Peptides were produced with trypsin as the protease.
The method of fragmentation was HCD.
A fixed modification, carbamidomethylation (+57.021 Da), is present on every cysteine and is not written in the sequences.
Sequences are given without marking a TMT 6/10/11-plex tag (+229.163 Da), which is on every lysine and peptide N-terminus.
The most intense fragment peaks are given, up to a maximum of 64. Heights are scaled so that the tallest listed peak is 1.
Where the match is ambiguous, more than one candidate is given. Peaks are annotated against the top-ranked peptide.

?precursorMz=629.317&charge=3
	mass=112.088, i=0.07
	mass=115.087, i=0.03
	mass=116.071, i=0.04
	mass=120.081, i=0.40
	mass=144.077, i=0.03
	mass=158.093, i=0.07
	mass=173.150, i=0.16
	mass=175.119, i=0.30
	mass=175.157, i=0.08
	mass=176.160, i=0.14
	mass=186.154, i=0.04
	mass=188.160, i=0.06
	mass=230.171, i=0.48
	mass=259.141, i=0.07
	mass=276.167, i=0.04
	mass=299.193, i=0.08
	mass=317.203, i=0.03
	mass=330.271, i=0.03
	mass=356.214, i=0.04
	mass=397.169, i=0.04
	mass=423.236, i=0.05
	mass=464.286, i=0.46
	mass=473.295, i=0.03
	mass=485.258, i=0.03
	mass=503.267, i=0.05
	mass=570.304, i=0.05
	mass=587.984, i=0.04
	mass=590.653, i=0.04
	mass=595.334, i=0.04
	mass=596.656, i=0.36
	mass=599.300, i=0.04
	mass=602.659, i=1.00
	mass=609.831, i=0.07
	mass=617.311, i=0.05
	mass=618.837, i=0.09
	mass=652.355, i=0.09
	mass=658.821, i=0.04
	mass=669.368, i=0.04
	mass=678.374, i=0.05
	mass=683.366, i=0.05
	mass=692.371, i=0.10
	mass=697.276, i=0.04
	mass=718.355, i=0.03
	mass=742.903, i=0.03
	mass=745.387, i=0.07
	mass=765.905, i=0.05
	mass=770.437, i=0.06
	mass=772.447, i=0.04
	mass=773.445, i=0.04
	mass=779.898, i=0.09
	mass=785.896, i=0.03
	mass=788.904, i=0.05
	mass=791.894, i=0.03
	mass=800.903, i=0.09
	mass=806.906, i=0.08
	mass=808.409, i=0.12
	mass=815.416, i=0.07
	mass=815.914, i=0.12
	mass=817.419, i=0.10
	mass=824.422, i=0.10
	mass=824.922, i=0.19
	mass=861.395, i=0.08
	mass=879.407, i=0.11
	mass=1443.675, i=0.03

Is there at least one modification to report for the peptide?
Yes, it carries phosphorylation on S1.

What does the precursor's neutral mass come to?
In daltons, 1884.929, from (m/z − 1.00728) × 3.

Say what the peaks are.
175.12,y1 +R
276.17,y2 +T
423.24,y3 +F
570.30,y4 +F
464.29,y5(2+) +K
595.33,y7(2+) +FD
652.36,y8(2+) +N
745.39,y10(2+) +GE
397.17,b1 +S(+79.97)
697.28,b4 +GEN
658.82,b7(2+) +FDK
158.09,y1-17
259.14,y2-17
356.21,b2-98
485.26,b3-98
599.30,b4-98
861.40,b6-98
609.83,b7-98(2+)
683.37,b8-98(2+)
596.66,precursor-98(3+)
112.09,imm. R-17
120.08,imm. F
230.17,tag ion

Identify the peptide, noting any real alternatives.
S(+79.97)GENFDKFFTR (very high)